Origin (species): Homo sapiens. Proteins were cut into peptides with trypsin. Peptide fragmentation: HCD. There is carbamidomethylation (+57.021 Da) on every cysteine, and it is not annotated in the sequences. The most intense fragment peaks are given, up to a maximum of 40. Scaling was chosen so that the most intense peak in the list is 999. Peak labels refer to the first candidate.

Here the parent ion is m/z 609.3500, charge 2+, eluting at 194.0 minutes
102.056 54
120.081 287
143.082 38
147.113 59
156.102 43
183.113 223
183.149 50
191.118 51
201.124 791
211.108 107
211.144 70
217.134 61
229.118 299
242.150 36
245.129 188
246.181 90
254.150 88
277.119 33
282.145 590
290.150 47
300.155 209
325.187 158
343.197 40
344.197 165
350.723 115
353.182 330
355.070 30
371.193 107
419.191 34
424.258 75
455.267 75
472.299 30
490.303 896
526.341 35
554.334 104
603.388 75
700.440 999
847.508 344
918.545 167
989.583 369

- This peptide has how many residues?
  Length: 11 residues.

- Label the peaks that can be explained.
  y1 +K = 147.11, y2 +V = 246.18, y4 +PF = 490.30, y5 +L = 603.39, y6 +P = 700.44, y6++ = 350.72, y7 +F = 847.51, y7++ = 424.26, y8 +A = 918.55, y9 +A = 989.58, b2 +EV = 229.12, b3 +A = 300.16, b4 +A = 371.19, b2-H2O = 211.11, b3-H2O = 282.15, b4-H2O = 353.18, a1 = 102.06, a2 = 201.12, a4 = 343.20, int AA = 143.08, int PL-CO = 183.15, int PL = 211.14, int FP-CO = 217.13, int VAA = 242.15, int FP = 245.13, int AAF = 290.15, int PFV = 344.20, int FPLP = 455.27, int PLPFV = 554.33, immonium F = 120.08

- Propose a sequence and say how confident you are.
  EVAAFPLPFVK (near certain, 99%)

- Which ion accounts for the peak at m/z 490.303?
  The m/z 490.303 peak is y4, meaning the last 4 residues (PFVK), charge 1+.

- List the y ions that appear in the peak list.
  y1, y2, y4, y5, y6, y7, y8 and y9.

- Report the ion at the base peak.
  m/z 700.440 corresponds to y6, i.e. the last 6 residues (PLPFVK), charge 1+.

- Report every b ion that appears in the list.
  b2, b3 and b4.